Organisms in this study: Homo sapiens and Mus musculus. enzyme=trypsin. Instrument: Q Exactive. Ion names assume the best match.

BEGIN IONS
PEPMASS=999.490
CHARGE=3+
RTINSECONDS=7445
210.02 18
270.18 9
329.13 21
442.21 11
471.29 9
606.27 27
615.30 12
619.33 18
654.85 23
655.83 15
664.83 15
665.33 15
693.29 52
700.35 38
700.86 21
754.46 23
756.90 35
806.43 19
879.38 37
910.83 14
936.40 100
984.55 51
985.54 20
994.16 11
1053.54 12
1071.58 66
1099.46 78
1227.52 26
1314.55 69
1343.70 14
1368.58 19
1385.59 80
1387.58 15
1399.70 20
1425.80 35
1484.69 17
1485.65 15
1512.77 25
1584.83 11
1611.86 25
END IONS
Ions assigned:
m/z 606.27: y5
m/z 693.29: y6
m/z 879.38: y7
m/z 936.40: y8
m/z 1099.46: y9
m/z 1227.52: y10
m/z 1314.55: y11
m/z 1385.59: y12
m/z 270.18: b3
m/z 754.46: b7
m/z 984.55: b9
m/z 1071.58: b10
m/z 664.83: b12^2
m/z 1399.70: b13
m/z 700.35: b13^2
m/z 1512.77: b14
m/z 756.90: b14^2
m/z 1611.86: b15
m/z 806.43: b15^2
m/z 1368.58: y12-17
m/z 655.83: b12-18^2
m/z 329.13: internal PC[Carbamidomethyl]A
m/z 442.21: internal PC[Carbamidomethyl]AL
m/z 665.33: b12^2 isotope
Peptide: AVVSQRLTESPC[Carbamidomethyl]ALVASQYGWSGNMER [highly likely, 90%]
PTMs: carbamidomethylation on C12
Elemental formula: C127H202N38O42S2
Theoretical neutral mass: 2995.4280 Da
Explained intensity: 77%
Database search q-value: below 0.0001
Measured neutral mass: 2995.448 Da